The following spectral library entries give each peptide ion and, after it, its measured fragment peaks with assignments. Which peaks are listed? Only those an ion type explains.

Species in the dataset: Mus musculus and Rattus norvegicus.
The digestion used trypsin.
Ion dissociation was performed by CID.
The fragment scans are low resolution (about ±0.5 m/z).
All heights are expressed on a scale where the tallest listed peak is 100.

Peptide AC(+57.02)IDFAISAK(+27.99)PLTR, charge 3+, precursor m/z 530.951
243.58 6 y4^2
321.64 9 y5^2
357.22 9 y6^2
396.19 8 b7^2
400.67 51 y7^2
430.60 27 b8-H2O^2
439.72 13 b8^2
457.31 20 y8^2
466.15 32 b9-H2O^2
486.26 100 y4
487.07 7 y4+i
614.92 7 y11-H2O^2
642.40 46 y5
671.43 10 y12-H2O^2
678.21 60 b6
680.48 7 y12^2
791.37 33 b7
800.44 36 y7
Match confidence: 90%

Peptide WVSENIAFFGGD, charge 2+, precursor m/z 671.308
248.03 5 y3
395.13 28 y4
542.27 33 y5
613.30 100 y6
616.32 5 b5
711.39 16 b6-H2O
712.44 20 b6-NH3
726.52 8 y7
729.38 65 b6
730.30 2 b6+i
782.55 6 b7-H2O
783.46 10 b7-NH3
800.43 22 b7
840.43 4 y8
929.59 4 b8-H2O
930.55 9 b8-NH3
947.52 26 b8
1077.68 4 b9-NH3
1094.61 14 b9
1151.70 3 b10
Match confidence: 99%